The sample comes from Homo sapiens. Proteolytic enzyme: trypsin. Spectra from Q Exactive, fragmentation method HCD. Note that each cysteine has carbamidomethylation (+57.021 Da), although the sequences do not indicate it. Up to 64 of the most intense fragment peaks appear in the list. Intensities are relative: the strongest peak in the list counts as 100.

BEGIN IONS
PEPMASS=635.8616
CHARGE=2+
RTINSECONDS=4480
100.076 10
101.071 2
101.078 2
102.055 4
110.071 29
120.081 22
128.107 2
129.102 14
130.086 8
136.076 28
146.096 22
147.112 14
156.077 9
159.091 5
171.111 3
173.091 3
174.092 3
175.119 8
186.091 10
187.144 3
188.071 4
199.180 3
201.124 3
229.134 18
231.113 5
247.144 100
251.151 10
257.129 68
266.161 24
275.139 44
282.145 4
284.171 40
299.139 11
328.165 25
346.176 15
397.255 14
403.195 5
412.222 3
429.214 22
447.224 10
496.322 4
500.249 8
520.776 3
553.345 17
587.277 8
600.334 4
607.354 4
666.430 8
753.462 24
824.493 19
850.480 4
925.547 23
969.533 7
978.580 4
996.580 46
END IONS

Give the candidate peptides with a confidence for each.
[+26.0157]-FTATASLGVIHK (prob. 85%); else another sequence or form (prob. 15%)

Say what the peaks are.
110.071  H immonium
120.081  F immonium
129.102  y1-H2O
130.086  y1-NH3
146.096  a1
147.112  y1
171.111  int(LG)
173.091  int(TA)
174.092  b1
201.124  int(SL)
247.144  a2
251.151  int(IH)
257.129  b2-H2O
266.161  y2-H2O
275.139  b2
284.171  y2
328.165  b3-H2O
346.176  b3
397.255  y3
429.214  b4-H2O
447.224  b4
496.322  y4
500.249  b5-H2O
553.345  y5
587.277  b6-H2O
666.430  y6
753.462  y7
824.493  y8
925.547  y9
969.533  b10-H2O
978.580  y10-H2O
996.580  y10

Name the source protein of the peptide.
26S proteasome non-ATPase regulatory subunit 1 (PSMD1, Q99460), residues 402 to 413.